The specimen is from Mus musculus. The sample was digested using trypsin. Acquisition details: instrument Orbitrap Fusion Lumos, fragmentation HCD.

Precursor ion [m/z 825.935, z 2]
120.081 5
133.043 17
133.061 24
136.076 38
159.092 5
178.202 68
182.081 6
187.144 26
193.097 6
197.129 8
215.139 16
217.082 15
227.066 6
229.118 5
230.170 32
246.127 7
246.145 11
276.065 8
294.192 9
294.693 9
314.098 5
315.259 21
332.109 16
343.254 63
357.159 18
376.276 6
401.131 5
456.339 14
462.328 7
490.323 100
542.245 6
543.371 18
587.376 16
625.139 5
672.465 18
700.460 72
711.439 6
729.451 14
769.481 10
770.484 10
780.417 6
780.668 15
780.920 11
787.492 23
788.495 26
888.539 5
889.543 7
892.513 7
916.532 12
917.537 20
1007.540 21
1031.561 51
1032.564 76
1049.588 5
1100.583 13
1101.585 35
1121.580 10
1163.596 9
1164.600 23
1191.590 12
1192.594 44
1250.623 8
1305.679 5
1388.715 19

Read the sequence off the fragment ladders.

From precursor m/z 825.935 and charge 2+, the neutral mass comes to 1649.855 Da.

b ladder, starting at 1.007 for a proton, read from the N-terminus:
b1 343.254: +342.247 = L/I with the terminal +229.16
b2 490.323: +147.069 = F
b3 587.376: +97.053 = P
b4 700.460: +113.084 = L/I
b5 787.492: +87.032 = S
b6 916.532: +129.040 = E
b7 1031.561: +115.029 = D
b8 1191.590: +160.029 = C(+57.02)
Between the last b ion and the whole peptide (MH+ - H2O): 441.26 = a stretch that the mass alone does not identify

Result: (+229.16)-LFPLSEDC(+57.02){441.26}, incomplete where a mass is shown. Each L may be isoleucine.

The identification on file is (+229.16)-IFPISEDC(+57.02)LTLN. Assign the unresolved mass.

LTLN accounts for the 441.26 gap (calc. 441.259).
Calculated mass 1649.854 Da; observed 1649.855 Da.

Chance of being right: 99%
Peaks accounted for: 120.081 F immonium; 133.043 C(cam) immonium; 133.061 y1; 229.118 y2-NH3; 230.170 tag ion; 246.145 y2; 314.098 int. SED-H2O; 315.259 a1; 332.109 int. SED; 343.254 b1; 462.328 a2; 490.323 b2; 542.245 int. PISED; 587.376 b3; 672.465 a4; 700.460 b4; 769.481 b5-H2O; 787.492 b5; 888.539 a6; 916.532 b6; 1031.561 b7; 1163.596 a8; 1191.590 b8